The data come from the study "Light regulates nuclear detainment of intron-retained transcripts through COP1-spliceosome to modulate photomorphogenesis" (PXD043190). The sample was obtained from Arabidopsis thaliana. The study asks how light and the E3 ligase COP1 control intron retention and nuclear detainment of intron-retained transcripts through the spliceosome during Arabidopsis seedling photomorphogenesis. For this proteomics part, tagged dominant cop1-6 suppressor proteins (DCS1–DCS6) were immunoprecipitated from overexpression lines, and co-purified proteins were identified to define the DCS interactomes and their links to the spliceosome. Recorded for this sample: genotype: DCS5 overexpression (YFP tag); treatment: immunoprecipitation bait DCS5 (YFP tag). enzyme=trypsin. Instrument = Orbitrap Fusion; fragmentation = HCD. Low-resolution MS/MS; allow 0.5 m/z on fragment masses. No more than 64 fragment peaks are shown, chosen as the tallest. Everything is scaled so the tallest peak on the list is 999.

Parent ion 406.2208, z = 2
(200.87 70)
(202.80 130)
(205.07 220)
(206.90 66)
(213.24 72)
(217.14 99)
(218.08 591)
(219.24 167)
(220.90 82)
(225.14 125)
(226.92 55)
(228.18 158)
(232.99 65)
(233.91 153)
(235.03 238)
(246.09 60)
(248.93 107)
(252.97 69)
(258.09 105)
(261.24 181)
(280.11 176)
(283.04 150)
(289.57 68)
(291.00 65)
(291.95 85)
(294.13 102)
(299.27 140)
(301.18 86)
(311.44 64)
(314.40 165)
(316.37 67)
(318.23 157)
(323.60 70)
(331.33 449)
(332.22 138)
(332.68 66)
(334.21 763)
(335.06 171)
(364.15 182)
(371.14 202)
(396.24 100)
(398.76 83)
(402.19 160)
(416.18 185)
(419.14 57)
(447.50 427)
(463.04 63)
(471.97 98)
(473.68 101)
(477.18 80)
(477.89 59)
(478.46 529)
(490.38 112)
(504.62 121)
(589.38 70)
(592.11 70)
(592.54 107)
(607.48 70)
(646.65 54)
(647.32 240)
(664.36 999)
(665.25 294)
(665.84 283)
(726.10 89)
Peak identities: [(664.36, "y(6)"), (334.21, "b(3)"), (218.08, "y(2)"), (478.46, "y(4)"), (331.33, "y(3)"), (647.32, "b(6)-H2O or y(6)-NH3"), (205.07, "b(2)"), (607.48, "y(5)"), (589.38, "y(5)-H2O"), (332.68, "y(6)++")]
Match: FGEFLAK (prob. 99%)
Elemental formula: C40H58N8O10
Mass error: -0.7 ppm
Intensity explained: 38%
Bond coverage: 5 of 6